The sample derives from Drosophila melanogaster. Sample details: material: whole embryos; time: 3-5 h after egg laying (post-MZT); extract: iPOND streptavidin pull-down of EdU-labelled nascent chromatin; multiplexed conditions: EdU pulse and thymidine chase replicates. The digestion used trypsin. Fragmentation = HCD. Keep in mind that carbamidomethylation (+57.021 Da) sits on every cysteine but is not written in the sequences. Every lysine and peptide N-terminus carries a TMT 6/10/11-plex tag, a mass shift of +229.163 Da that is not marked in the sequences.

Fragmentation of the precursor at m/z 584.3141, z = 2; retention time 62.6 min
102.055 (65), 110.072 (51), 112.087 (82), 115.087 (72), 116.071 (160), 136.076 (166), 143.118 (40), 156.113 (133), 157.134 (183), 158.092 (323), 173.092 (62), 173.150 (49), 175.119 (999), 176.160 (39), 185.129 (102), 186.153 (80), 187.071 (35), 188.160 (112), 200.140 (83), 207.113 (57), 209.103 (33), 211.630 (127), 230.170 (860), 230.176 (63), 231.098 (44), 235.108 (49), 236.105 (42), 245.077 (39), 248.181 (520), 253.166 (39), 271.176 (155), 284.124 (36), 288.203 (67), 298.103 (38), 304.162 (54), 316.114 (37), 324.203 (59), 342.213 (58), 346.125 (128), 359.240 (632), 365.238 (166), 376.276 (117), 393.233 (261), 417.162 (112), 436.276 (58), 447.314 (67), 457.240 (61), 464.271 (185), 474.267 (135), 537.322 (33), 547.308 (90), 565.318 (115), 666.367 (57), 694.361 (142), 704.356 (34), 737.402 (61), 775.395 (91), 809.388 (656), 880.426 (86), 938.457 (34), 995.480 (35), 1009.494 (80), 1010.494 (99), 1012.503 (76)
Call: YATEDALR, probability 99%
Molecular formula: C48[13C]4H83N12[15N]O17
Mass error: +0.2 ppm
Bond coverage: 7 of 7
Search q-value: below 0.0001
Source protein: Ubiquitin-conjugating enzyme E2 H (UbcE2H, Q7JW03)
Protein positions: 148-155
Precursor neutral mass: 1166.614 Da
Order not shown by the fragments: none
Fragment ions:
102.055 65 immonium E
110.072 51 ?
112.087 82 immonium R-NH3
115.087 72 ?
116.071 160 ?
136.076 166 immonium Y
143.118 40 ?
156.113 133 ?
157.134 183 AL-CO internal
158.092 323 y_1-NH3
173.092 62 AT internal
173.150 49 ?
175.119 999 y_1
176.160 39 ?
185.129 102 AL internal
186.153 80 ?
187.071 35 DA internal
188.160 112 ?
200.140 83 ?
207.113 57 ?
209.103 33 ?
211.630 127 ?
230.170 860 intact tag
230.176 63 ?
231.098 44 TE internal
235.108 49 ?
236.105 42 ?
245.077 39 ED internal
248.181 520 ?
253.166 39 ?
271.176 155 y_2-NH3
284.124 36 ?
288.203 67 y_2
298.103 38 EDA-H2O internal
304.162 54 ?
316.114 37 EDA internal
324.203 59 ?
342.213 58 y_3-NH3
346.125 128 TED internal
359.240 632 y_3
365.238 166 a_1
376.276 117 ?
393.233 261 b_1
417.162 112 ATED internal
436.276 58 a_2
447.314 67 ?
457.240 61 y_4-NH3
464.271 185 b_2
474.267 135 y_4
537.322 33 a_3
547.308 90 b_3-H2O
565.318 115 b_3
666.367 57 a_4
694.361 142 b_4
704.356 34 y_6
737.402 61 ?
775.395 91 y_7
809.388 656 b_5
880.426 86 b_6
938.457 34 ?
995.480 35 ?
1009.494 80 ?
1010.494 99 ?
1012.503 76 ?